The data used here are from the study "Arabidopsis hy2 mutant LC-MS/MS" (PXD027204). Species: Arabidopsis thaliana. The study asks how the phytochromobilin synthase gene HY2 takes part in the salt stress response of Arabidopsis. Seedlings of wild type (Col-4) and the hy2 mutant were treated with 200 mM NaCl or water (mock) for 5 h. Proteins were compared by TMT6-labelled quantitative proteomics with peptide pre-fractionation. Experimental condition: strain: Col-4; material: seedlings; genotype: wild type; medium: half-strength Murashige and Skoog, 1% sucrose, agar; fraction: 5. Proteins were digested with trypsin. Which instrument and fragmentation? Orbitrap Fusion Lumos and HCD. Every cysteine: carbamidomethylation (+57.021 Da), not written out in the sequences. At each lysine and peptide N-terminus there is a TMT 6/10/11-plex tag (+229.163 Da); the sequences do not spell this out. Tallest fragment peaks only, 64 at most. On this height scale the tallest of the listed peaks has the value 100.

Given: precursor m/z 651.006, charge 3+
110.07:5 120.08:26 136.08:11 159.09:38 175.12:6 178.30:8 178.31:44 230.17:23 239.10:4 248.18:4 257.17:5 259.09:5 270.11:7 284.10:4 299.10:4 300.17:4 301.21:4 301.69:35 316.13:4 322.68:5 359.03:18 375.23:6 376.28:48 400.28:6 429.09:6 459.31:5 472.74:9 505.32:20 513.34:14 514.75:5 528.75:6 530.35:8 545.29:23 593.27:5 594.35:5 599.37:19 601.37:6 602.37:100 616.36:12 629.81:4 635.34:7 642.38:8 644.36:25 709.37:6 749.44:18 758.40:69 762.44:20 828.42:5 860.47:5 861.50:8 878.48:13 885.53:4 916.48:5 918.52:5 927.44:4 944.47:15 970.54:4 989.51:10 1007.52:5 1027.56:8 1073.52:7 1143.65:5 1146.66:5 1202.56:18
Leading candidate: SGGNVNWEEFPEK 99%
PTMs: only the fixed ones | Monoisotopic mass: 1949.9889 Da | Matched intensity: 63% | Bond coverage: 9 of 12 | Precursor neutral mass: 1949.996 Da | Stretches of unproven order: S1-N4
Assigned peaks:
mz,ion
120.08,immonium F
159.09,immonium W
230.17,tag ion
259.09,int(EE)
301.69,y3(2+)
316.13,int(WE)
375.23,y4(2+)
376.28,y1
505.32,y2
545.29,b4
602.37,y3
616.36,a5
644.36,b5
749.44,y4
758.40,b6
860.47,y5-H2O
878.48,y5
916.48,a7
944.47,b7
989.51,y6-H2O
1007.52,y6
1073.52,b8
1202.56,b9